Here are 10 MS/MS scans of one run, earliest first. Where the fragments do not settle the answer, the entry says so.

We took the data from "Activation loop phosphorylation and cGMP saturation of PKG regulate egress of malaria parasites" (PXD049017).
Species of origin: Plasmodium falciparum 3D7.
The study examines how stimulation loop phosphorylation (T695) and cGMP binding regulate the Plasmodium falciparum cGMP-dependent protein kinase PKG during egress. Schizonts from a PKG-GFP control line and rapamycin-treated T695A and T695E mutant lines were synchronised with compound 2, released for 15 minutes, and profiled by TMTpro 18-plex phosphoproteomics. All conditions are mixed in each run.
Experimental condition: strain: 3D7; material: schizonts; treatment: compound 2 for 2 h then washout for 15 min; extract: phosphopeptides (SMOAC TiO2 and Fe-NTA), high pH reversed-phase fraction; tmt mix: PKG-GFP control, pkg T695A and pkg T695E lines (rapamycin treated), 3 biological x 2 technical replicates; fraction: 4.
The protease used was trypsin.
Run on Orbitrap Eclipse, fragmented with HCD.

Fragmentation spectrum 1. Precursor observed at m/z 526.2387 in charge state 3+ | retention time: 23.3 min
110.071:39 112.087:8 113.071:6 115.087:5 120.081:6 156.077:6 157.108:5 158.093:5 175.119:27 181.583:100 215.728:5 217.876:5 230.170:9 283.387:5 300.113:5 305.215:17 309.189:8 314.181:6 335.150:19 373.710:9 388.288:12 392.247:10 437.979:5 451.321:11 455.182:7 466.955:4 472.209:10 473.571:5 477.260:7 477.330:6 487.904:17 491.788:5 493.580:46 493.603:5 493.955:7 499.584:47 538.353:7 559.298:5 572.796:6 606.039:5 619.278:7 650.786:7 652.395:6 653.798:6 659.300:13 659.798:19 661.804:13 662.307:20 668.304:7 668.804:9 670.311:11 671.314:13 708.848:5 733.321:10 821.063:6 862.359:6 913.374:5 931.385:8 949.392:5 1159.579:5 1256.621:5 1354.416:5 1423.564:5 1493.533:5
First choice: [TMTpro]-SRS[Phospho]ENFHC[Carbamidomethyl]R
How sure: probable, 85%
Other candidates: [TMTpro]-S[Phospho]RSENFHC[Carbamidomethyl]R, unlikely, 10%
The peaks do not settle the modification site.
Theoretical neutral mass: 1575.6938 Da
From protein: Asparagine-rich antigen Pfa35-2 (PF3D7_0105700, Q8I284)
Neutral mass: 1575.694 Da
Order not fixed by the main ion series: R2-S3
Peak assignments, taking the likeliest candidate:
mz,ion
110.071,imm(H)
112.087,imm(R-17)
120.081,imm(F)
157.108,y1-18
158.093,y1-17
175.119,y1
305.215,tag ion
309.189,b3-98(2+)
335.150,y2
373.710,b4-98(2+)
392.247,b1
455.182,y3-17
472.209,y3
493.580,parent-98(3+)
572.796,b7-98(2+)
619.278,y4
733.321,y5
862.359,y6
931.385,y7-98

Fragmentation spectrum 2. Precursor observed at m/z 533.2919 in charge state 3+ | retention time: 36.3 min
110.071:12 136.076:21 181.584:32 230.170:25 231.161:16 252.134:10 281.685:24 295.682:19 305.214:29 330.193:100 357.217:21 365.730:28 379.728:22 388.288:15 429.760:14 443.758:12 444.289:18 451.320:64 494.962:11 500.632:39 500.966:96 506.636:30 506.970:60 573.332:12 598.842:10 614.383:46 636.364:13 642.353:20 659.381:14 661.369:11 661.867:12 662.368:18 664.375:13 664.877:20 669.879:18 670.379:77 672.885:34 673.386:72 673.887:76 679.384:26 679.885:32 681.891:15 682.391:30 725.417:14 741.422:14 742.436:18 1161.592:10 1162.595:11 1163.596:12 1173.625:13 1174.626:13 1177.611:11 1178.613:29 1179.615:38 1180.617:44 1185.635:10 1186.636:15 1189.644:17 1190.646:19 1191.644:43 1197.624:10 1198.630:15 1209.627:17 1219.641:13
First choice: [TMTpro]-RES[Phospho]VQYK[TMTpro]
How sure: confident, 99%
Theoretical neutral mass: 1596.8522 Da
From protein: Uncharacterized protein (PF3D7_0407700, Q9U0K9)
Neutral mass: 1596.854 Da
Order not fixed by the main ion series: S3-V4
Peak assignments:
mz,ion
136.076,imm(Y)
231.161,b1(2+)
295.682,b2(2+)
305.214,tag ion
330.193,b3-98(2+)
379.728,b4-98(2+)
443.758,b5-98(2+)
451.320,y1
500.632,parent-98(3+)
573.332,b2-17
614.383,y2
659.381,b3-98
725.417,y3-17
742.436,y3

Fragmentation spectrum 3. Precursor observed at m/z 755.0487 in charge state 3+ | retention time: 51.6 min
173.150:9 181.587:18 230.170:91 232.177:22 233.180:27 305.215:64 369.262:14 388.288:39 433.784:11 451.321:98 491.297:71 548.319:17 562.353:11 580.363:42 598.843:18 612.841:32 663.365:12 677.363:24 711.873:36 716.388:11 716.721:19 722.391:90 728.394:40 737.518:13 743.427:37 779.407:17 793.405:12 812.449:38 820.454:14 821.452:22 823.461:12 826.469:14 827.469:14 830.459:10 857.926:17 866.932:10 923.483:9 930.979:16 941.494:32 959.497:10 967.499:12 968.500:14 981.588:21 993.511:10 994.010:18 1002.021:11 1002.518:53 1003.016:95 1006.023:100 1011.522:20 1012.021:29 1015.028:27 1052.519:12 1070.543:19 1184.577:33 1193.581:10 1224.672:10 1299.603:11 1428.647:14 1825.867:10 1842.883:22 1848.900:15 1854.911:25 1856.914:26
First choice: [TMTpro]-K[TMTpro]EDNEES[Phospho]YEK[TMTpro]
How sure: confident, 99%
Theoretical neutral mass: 2262.1239 Da
From protein: DNA2/NAM7 helicase, putative (PF3D7_1010200, Q8IJU3)
Neutral mass: 2262.124 Da
Order not fixed by the main ion series: none
Peak assignments:
mz,ion
305.215,tag ion
369.262,b1(2+)
433.784,b2(2+)
451.321,y1
491.297,b3(2+)
548.319,b4(2+)
562.353,y2-18
580.363,y2
612.841,b5(2+)
677.363,b6(2+)
711.873,b7-98(2+)
722.391,parent-98(3+)
737.518,b1
743.427,y3
793.405,b8-98(2+)
812.449,y4-98
857.926,b9-98(2+)
941.494,y5-98
981.588,b3
1070.543,y6-98
1184.577,y7-98
1224.672,b5
1299.603,y8-98
1428.647,y9-98

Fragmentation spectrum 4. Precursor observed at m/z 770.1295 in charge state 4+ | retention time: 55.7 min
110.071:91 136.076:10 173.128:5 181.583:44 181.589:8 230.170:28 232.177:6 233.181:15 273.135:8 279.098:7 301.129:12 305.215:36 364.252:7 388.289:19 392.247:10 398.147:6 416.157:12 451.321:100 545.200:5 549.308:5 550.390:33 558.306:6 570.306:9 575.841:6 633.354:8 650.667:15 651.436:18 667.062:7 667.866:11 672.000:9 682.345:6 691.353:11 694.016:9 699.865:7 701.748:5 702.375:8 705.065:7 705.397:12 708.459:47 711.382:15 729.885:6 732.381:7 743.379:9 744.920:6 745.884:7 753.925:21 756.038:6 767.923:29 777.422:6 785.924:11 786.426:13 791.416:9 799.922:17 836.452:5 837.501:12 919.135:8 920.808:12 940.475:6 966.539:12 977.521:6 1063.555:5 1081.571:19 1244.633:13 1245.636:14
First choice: [TMTpro]-SM[Oxidation]NEK[TMTpro]DS[Phospho]SIHYDEEGTVK[TMTpro]
How sure: likely, 80%
Other candidates: [TMTpro]-S[Phospho]M[Oxidation]NEK[TMTpro]DSSIHYDEEGTVK[TMTpro], unlikely, 10%
The peaks do not settle the modification site.
From protein: Uncharacterized protein (PF3D7_1237900, Q8I544)
Neutral mass: 3076.489 Da
Peak assignments, taking the likeliest candidate:
mz,ion
110.071,imm(H)
136.076,imm(Y)
273.135,internal HY-28
279.098,internal YD
301.129,internal HY
305.215,tag ion
364.252,a1
392.247,b1
416.157,internal HYD
451.321,y1
545.200,internal HYDE
550.390,y2
651.436,y3
682.345,y9-18(2+)
691.353,y9(2+)
699.865,b7-98(2+)
708.459,y4
743.379,b8-98(2+)
791.416,y11(2+)
799.922,b9-98(2+)
837.501,y5
966.539,y6
1063.555,y7-18
1081.571,y7
1244.633,y8
1245.636,y8 isotope

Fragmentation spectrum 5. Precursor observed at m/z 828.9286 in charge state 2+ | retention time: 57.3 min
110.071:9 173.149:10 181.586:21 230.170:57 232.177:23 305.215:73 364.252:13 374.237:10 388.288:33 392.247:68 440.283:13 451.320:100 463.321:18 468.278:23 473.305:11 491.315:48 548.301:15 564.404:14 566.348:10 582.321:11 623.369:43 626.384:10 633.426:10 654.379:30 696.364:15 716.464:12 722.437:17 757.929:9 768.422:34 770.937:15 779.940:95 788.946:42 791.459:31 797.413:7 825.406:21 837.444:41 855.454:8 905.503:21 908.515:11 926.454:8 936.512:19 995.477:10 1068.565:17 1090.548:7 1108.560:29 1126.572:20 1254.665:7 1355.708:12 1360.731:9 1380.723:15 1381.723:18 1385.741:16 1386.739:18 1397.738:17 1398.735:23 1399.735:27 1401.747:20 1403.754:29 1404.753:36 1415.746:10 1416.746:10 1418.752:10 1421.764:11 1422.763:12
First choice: [TMTpro]-SVYNS[Phospho]VGDK[TMTpro]
How sure: confident, 99%
Theoretical neutral mass: 1655.8417 Da
From protein: Uncharacterized protein (PF3D7_0923400, Q8I2S2)
Neutral mass: 1655.843 Da
Order not fixed by the main ion series: none
Peak assignments:
mz,ion
305.215,tag ion
364.252,a1
392.247,b1
451.320,y1
463.321,a2
473.305,b2-18
491.315,b2
566.348,y2
623.369,y3
626.384,a3
654.379,b3
722.437,y4
768.422,b4
779.940,parent-98(2+)
791.459,y5-98
837.444,b5-98
905.503,y6-98
936.512,b6-98
1068.565,y7-98
1108.560,b8-98

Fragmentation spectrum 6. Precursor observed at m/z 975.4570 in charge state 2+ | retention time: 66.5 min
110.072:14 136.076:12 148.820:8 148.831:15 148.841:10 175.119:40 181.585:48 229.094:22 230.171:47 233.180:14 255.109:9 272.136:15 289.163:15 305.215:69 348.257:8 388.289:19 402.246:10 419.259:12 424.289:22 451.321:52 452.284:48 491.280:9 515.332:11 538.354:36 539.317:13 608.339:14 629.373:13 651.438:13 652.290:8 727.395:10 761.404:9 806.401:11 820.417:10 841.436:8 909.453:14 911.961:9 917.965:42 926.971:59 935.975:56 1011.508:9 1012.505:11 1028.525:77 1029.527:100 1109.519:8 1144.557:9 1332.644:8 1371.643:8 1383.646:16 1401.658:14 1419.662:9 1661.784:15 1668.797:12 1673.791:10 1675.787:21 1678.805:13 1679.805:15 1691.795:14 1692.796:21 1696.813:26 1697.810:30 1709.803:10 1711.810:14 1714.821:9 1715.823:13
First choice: [TMTpro]-FSS[Phospho]TDGNNNNIINR
How sure: likely, 80%
Other candidates: [TMTpro]-FSST[Phospho]DGNNNNIINR, unlikely, 15%
The peaks do not settle the modification site.
From protein: RING-type E3 ubiquitin transferase (PF3D7_1233600, Q8I586)
Neutral mass: 1948.899 Da
Peak assignments, taking the likeliest candidate:
mz,ion
175.119,y1
272.136,y2-17
289.163,y2
305.215,tag ion
402.246,y3
424.289,a1
452.284,b1
515.332,y4
539.317,b2
608.339,b3-98
629.373,y5
1011.508,y9-17
1012.505,y9-17 isotope
1028.525,y9
1029.527,y9 isotope
1109.519,b8-98

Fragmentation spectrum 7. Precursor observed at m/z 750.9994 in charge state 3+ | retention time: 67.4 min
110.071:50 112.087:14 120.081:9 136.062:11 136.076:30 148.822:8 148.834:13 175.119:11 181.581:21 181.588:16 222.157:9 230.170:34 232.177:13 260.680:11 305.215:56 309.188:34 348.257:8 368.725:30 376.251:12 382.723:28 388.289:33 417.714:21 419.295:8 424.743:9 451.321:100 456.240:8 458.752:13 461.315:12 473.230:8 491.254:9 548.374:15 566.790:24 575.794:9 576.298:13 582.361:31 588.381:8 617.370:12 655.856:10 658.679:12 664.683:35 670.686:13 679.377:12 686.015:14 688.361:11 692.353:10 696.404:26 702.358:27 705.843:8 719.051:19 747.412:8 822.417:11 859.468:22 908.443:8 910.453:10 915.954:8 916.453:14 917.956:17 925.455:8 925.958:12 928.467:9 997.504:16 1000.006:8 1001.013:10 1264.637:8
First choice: [TMTpro]-RSS[Phospho]FM[Oxidation]S[Phospho]TDYNMK[TMTpro]
How sure: possible, 50%
Other candidates: [TMTpro]-RSS[Phospho]FM[Oxidation]ST[Phospho]DYNMK[TMTpro], unlikely, 30%; [TMTpro]-RS[Phospho]SFM[Oxidation]S[Phospho]TDYNMK[TMTpro], unlikely, 10%; [TMTpro]-RS[Phospho]SFM[Oxidation]ST[Phospho]DYNMK[TMTpro], unlikely, 5%
The peaks do not settle the modification site.
From protein: Chromatin remodeling protein (PF3D7_1104200, Q8IIW0)
Neutral mass: 2249.976 Da
Peak assignments, taking the likeliest candidate:
mz,ion
112.087,imm(R-17)
120.081,imm(F)
136.076,imm(Y)
305.215,tag ion
309.188,b3-98(2+)
382.723,b4-98(2+)
451.321,y1
456.240,b5-98(2+)
461.315,b1
582.361,y2
617.370,b3-98
679.377,y3-17
696.404,y3
859.468,y4

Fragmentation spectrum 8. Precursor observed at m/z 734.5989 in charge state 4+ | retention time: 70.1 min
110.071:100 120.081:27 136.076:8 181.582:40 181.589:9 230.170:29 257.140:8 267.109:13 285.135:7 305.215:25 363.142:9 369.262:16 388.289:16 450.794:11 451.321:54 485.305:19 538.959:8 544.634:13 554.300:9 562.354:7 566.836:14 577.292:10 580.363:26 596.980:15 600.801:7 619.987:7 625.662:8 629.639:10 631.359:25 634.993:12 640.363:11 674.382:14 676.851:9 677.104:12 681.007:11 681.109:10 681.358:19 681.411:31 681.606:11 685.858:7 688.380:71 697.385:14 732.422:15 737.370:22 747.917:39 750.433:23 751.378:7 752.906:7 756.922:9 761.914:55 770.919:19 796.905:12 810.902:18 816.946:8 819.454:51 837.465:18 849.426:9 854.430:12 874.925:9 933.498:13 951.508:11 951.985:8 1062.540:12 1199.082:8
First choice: [TMTpro]-K[TMTpro]YS[Phospho]YENFHENSS[Phospho]TEK[TMTpro]
How sure: probable, 90%
Other candidates: [TMTpro]-K[TMTpro]YS[Phospho]YENFHENS[Phospho]STEK[TMTpro], unlikely, 10%
The peaks do not settle the modification site.
Theoretical neutral mass: 2934.3660 Da
From protein: CTP synthase (PF3D7_1410200, Q8ILZ3)
Neutral mass: 2934.366 Da
Order not fixed by the main ion series: S3-N6, H8-E9, N10-S12
Peak assignments, taking the likeliest candidate:
mz,ion
110.071,imm(H)
120.081,imm(F)
136.076,imm(Y)
257.140,internal FH-28
267.109,internal HE
285.135,internal FH
305.215,tag ion
369.262,b1(2+)
450.794,b2(2+)
451.321,y1
485.305,b3-98(2+)
562.354,y2-18
566.836,b4-98(2+)
580.363,y2
629.639,b9(3+)
631.359,b5-98(2+)
681.411,y3
688.380,b6-98(2+)
737.370,b6(2+)
750.433,y4-98
761.914,b7-98(2+)
810.902,b7(2+)
837.465,y5-98
951.508,y6-98
951.985,b10-98(2+)

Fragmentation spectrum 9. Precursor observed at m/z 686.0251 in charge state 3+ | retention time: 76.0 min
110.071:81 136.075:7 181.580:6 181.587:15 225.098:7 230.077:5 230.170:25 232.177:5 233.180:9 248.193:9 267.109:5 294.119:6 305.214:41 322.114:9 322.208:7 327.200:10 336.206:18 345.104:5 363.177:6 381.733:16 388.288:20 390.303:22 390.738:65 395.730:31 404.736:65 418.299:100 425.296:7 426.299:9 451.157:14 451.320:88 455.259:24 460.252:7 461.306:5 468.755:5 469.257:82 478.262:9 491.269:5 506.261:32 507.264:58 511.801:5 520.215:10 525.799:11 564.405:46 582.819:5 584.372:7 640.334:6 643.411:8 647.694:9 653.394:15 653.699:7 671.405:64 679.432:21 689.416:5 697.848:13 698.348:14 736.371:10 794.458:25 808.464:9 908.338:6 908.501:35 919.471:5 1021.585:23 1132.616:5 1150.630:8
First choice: [TMTpro]-LPS[Phospho]SHELNDDIK[TMTpro]
How sure: likely, 70%
Other candidates: [TMTpro]-LPSS[Phospho]HELNDDIK[TMTpro], unlikely, 25%
The peaks do not settle the modification site.
From protein: Rab GTPase activator, putative (PF3D7_1467900, Q8IKF8)
Neutral mass: 2055.053 Da
Peak assignments, taking the likeliest candidate:
mz,ion
110.071,imm(H)
225.098,internal SH
230.077,internal ND
267.109,internal HE
305.214,tag ion
345.104,internal NDD
390.303,a1
404.736,b5-98(2+)
418.299,b1
451.320,y1
469.257,b6-98(2+)
525.799,b7-98(2+)
564.405,y2
582.819,b8-98(2+)
584.372,b3-98
640.334,b9-98(2+)
671.405,b4-98
679.432,y3
697.848,b10-98(2+)
698.348,b10-98(2+) isotope
794.458,y4
808.464,b5-98
908.501,y5
1021.585,y6
1132.616,y7-18
1150.630,y7

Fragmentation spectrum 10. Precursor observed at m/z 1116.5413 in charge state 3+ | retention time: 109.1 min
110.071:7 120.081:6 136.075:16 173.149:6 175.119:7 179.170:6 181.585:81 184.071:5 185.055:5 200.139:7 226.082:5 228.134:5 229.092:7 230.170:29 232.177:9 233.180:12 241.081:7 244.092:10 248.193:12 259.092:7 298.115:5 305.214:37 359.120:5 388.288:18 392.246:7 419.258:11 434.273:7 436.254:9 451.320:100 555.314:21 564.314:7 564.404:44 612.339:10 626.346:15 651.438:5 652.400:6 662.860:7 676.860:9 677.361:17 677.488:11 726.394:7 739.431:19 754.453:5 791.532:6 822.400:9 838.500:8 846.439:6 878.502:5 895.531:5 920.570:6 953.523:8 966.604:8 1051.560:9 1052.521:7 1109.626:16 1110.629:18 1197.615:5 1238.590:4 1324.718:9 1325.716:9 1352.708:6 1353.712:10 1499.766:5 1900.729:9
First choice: [TMTpro]-RSYALVDNEVGNS[Phospho]NIS[Phospho]DEENIIK[TMTpro]
How sure: confident, 99%
Theoretical neutral mass: 3346.5980 Da
From protein: RNA-binding protein, putative (PF3D7_0605100, C6KSP9)
Neutral mass: 3346.602 Da
Order not fixed by the main ion series: R1-L5, V6-D7, G11-E18
Peak assignments:
mz,ion
136.075,imm(Y)
305.214,tag ion
359.120,internal DNE
451.320,y1
555.314,b7(2+)
564.404,y2
612.339,b8(2+)
676.860,b9(2+)
677.488,y3
726.394,b10(2+)
791.532,y4
846.439,b13-98(2+)
878.502,b5-17
895.531,b5
920.570,y5
1109.626,b7
1110.629,b7 isotope
1324.718,a9
1325.716,a9 isotope
1352.708,b9
1353.712,b9 isotope